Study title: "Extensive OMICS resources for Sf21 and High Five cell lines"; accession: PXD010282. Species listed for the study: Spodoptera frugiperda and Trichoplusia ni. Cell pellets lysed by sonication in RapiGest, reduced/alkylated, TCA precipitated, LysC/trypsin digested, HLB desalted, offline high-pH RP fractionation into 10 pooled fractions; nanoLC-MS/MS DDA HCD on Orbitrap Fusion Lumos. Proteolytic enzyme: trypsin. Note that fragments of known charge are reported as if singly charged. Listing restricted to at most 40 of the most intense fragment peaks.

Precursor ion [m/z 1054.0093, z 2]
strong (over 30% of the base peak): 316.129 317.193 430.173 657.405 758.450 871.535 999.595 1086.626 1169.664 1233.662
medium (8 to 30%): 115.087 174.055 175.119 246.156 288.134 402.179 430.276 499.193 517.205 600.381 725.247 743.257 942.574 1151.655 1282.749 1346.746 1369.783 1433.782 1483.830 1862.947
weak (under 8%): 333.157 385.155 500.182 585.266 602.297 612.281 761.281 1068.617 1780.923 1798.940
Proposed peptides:
1. EDPW[Dioxidation]NSIM[Oxidation]SGALTGGILAAR [probable, 85%]
PTMs: dioxidation on W4 and oxidation on M8 | Calculated mass: 2106.0052 Da | Precursor mass error: -0.5 ppm | Intensity explained: 87% | Cleavages seen: 15 of 19 | Neutral mass: 2106.004 Da
What each peak is: 175.119 = y1 | 246.156 = y2 | 288.134 = int(PW[Dioxidation]-CO) | 316.129 = int(PW[Dioxidation]) | 317.193 = y3 | 430.173 = int(PW[Dioxidation]N) | 430.276 = y4 | 517.205 = int(PW[Dioxidation]NS) | 600.381 = y6 | 657.405 = y7 | 743.257 = b6-H2O | 758.450 = y8 | 761.281 = b6 | 871.535 = y9 | 942.574 = y10 | 999.595 = y11 | 1068.617 = y12-H2O | 1086.626 = y12 | 1169.664 = y13-CH4SO | 1233.662 = y13 | 1282.749 = y14-CH4SO | 1346.746 = y14 | 1369.783 = y15-CH4SO | 1433.782 = y15 | 1483.830 = y16-CH4SO | 1798.940 = y18-CH4SO | 1862.947 = y18